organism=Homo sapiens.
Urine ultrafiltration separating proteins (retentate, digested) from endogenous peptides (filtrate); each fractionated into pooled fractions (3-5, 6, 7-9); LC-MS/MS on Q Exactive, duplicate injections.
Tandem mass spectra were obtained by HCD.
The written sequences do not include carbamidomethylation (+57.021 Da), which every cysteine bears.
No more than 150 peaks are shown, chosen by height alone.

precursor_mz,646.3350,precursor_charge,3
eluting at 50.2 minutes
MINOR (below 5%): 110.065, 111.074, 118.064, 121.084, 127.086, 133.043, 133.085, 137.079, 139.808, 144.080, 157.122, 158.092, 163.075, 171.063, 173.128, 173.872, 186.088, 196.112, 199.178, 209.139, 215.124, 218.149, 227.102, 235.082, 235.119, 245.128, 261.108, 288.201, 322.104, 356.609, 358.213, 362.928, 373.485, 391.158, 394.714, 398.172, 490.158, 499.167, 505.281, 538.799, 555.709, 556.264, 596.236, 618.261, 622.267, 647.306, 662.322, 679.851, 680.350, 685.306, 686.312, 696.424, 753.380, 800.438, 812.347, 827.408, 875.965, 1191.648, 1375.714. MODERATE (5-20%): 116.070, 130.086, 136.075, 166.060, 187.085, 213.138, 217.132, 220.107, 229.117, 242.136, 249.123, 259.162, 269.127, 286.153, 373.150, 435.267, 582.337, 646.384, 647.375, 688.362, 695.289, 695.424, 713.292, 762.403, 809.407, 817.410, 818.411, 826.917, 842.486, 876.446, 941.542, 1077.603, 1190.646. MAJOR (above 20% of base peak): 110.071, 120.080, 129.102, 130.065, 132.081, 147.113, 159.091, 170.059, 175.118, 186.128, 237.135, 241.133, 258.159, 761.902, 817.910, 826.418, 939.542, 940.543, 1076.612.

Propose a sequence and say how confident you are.
WVEFNANHPFLFFIR (confidence 0.99)

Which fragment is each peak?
[(110.071, "H immonium"), (111.074, "H immonium iso1"), (120.080, "F immonium"), (121.084, "F immonium iso1"), (158.092, "y1-17"), (159.091, "W immonium"), (175.118, "y1"), (186.088, "internal-NA"), (217.132, "internal-PF-28"), (229.117, "internal-VE"), (235.119, "internal-HP"), (245.128, "internal-PF"), (258.159, "a2"), (259.162, "a2 iso1"), (286.153, "b2"), (288.201, "y2"), (358.213, "internal-PFL"), (373.150, "internal-EFN-18"), (391.158, "internal-EFN"), (435.267, "y3"), (505.281, "internal-PFLF"), (538.799, "y8^2"), (582.337, "y4"), (679.851, "y11-17^2"), (680.350, "y11-17^2 iso1"), (688.362, "y11^2"), (695.424, "y5"), (696.424, "y5 iso1"), (753.380, "y12-17^2"), (761.902, "y12^2"), (762.403, "y12^2 iso1"), (817.410, "y13-18^2"), (817.910, "y13-17^2"), (818.411, "y13-17^2 iso1"), (826.418, "y13^2"), (826.917, "y13^2 iso1"), (842.486, "y6"), (875.965, "y14^2"), (939.542, "y7"), (940.543, "y7 iso1"), (941.542, "y7 iso2"), (1076.612, "y8"), (1190.646, "y9"), (1191.648, "y9 iso1"), (1375.714, "y11")]

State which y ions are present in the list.
y1, y2, y3, y4, y5, y6, y7, y8, y9, y11, y12, y13 and y14.

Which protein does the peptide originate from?
Serpin B12 (SERPINB12, Q96P63), residues 375 to 389.

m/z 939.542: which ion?
m/z 939.542 = y7; the last 7 residues (PFLFFIR), charge 1+.

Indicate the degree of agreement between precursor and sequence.
Error in ppm: +2.4 (calculated m/z 646.3334).